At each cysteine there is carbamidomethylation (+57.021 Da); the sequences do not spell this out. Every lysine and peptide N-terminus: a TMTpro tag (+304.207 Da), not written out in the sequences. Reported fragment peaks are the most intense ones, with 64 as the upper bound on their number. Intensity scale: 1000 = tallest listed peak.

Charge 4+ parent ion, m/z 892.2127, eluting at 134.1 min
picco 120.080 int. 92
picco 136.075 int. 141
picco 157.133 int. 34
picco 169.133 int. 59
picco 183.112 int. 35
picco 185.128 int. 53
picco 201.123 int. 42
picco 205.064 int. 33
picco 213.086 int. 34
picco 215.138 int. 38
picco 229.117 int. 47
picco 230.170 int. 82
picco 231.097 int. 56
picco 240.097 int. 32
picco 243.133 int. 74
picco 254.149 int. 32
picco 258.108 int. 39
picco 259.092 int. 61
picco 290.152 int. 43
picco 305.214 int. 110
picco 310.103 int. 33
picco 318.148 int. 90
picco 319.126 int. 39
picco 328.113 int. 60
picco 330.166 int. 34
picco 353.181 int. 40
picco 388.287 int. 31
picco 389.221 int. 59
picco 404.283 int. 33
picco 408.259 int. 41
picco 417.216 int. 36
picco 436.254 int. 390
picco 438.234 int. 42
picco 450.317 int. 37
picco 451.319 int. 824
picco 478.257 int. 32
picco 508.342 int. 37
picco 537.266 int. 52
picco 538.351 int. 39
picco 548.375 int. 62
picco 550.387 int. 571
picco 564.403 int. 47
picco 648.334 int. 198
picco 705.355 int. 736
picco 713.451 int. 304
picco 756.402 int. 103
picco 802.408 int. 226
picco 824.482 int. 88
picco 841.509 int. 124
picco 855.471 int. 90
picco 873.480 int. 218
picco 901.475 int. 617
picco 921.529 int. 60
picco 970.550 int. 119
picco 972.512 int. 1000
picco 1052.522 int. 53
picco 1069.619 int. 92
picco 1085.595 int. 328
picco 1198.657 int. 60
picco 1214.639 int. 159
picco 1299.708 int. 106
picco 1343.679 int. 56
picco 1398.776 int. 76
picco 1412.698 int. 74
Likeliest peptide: MPDGPVALEESYSAVM(ox)GIVTEVEQYVK (99%)
Calculated mass: 3564.8229 Da | Intensity explained: 86% | Bond coverage: 18 of 26 | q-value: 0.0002 | Protein match: Cytoplasmic dynein 1 heavy chain 1 (Dync1h1, Q9JHU4) | Residues: 1024-1050 | Protein's organism: Mus musculus
Peak identities:
picco 120.080 int. 92 (?)
picco 136.075 int. 141 (imm. Y)
picco 157.133 int. 34 (int(AL-CO))
picco 169.133 int. 59 (?)
picco 183.112 int. 35 (int(VT-H2O))
picco 185.128 int. 53 (int(AL))
picco 201.123 int. 42 (int(VT))
picco 205.064 int. 33 (int(M(ox)G))
picco 213.086 int. 34 (int(PD))
picco 215.138 int. 38 (int(LE-CO))
picco 229.117 int. 47 (int(EV))
picco 230.170 int. 82 (?)
picco 231.097 int. 56 (int(TE))
picco 240.097 int. 32 (int(EQ-H2O))
picco 243.133 int. 74 (int(LE))
picco 254.149 int. 32 (int(GPV))
picco 258.108 int. 39 (int(EQ))
picco 259.092 int. 61 (int(EE))
picco 290.152 int. 43 (?)
picco 305.214 int. 110 (tag ion)
picco 310.103 int. 33 (?)
picco 318.148 int. 90 (int(AVM(ox)))
picco 319.126 int. 39 (?)
picco 328.113 int. 60 (?)
picco 330.166 int. 34 (int(VTE))
picco 353.181 int. 40 (?)
picco 388.287 int. 31 (?)
picco 389.221 int. 59 (?)
picco 404.283 int. 33 (?)
picco 408.259 int. 41 (a1)
picco 417.216 int. 36 (int(VM(ox)GI))
picco 436.254 int. 390 (b1)
picco 438.234 int. 42 (?)
picco 450.317 int. 37 (?)
picco 451.319 int. 824 (y1)
picco 478.257 int. 32 (?)
picco 508.342 int. 37 (?)
picco 537.266 int. 52 (int(PDGPVA))
picco 538.351 int. 39 (?)
picco 548.375 int. 62 (?)
picco 550.387 int. 571 (y2)
picco 564.403 int. 47 (?)
picco 648.334 int. 198 (b3)
picco 705.355 int. 736 (b4)
picco 713.451 int. 304 (y3)
picco 756.402 int. 103 (?)
picco 802.408 int. 226 (b5)
picco 824.482 int. 88 (y4-NH3)
picco 841.509 int. 124 (y4)
picco 855.471 int. 90 (?)
picco 873.480 int. 218 (a6)
picco 901.475 int. 617 (b6)
picco 921.529 int. 60 (?)
picco 970.550 int. 119 (y5)
picco 972.512 int. 1000 (b7)
picco 1052.522 int. 53 (?)
picco 1069.619 int. 92 (y6)
picco 1085.595 int. 328 (b8)
picco 1198.657 int. 60 (y7)
picco 1214.639 int. 159 (b9)
picco 1299.708 int. 106 (y8)
picco 1343.679 int. 56 (b10)
picco 1398.776 int. 76 (y9)
picco 1412.698 int. 74 (b11-H2O)

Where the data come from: The sample was obtained from Mus musculus. Recorded for this sample: material: chondrocytes; extract: total protein (unenriched); fraction: 03. The proteins underwent trypsin digestion. Instrument for these spectra: Orbitrap Fusion Lumos.